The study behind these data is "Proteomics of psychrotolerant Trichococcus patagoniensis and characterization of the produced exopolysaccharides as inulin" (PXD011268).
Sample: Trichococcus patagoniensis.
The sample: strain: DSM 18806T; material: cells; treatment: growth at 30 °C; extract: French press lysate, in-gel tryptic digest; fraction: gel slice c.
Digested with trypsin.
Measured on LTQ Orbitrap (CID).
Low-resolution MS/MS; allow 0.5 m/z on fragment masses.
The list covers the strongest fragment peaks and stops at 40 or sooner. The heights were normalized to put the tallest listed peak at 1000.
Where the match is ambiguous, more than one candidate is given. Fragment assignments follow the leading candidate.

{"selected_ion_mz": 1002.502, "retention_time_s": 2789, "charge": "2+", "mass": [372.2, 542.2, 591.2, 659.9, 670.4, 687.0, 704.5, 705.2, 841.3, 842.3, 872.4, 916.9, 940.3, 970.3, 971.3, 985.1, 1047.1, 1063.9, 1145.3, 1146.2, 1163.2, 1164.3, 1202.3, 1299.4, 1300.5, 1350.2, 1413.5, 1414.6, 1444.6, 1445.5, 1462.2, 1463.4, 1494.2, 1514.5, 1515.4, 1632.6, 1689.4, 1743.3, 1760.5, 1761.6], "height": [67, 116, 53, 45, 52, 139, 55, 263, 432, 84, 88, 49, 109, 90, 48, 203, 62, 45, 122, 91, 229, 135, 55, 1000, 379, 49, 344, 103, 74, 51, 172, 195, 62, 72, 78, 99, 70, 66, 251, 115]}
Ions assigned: y4 372.2 | y6 542.2 | b5 591.2 | b6-H2O 687.0 | b6 705.2 | y8 841.3 | y8 13C 842.3 | y16 2+ 872.4 | b8 916.9 | y9 940.3 | b9-NH3 1047.1 | b10-H2O 1145.3 | b10 1163.2 | b10 13C 1164.3 | y11 1202.3 | y12 1299.4 | y12 13C 1300.5 | y13 1413.5 | y13 13C 1414.6 | b12-H2O 1444.6 | b12 1462.2 | b12 13C 1463.4 | y14 1514.5 | y14 13C 1515.4 | b14 1632.6 | b15 1689.4 | b16 1760.5 | b16 13C 1761.6
Interpretation: M(ox)INDTNPDFVWIGLGAPK
Confidence in the match: confident, 99%
Modifications: oxidation on M1 | Calculated monoisotopic mass: 2002.9822 Da | Explained intensity: 85% | Bonds covered: 12 of 17 | Protein match: N-acetylglucosaminyldiphosphoundecaprenol N-acetyl-beta-D-mannosaminyltransferase (C8U37_10236, A0A2T5IQ26) | Precursor neutral mass: 2002.989 Da | Stretches of unproven order: M1-I2, N3-D4, W11-I12, G13-L14, P17-K18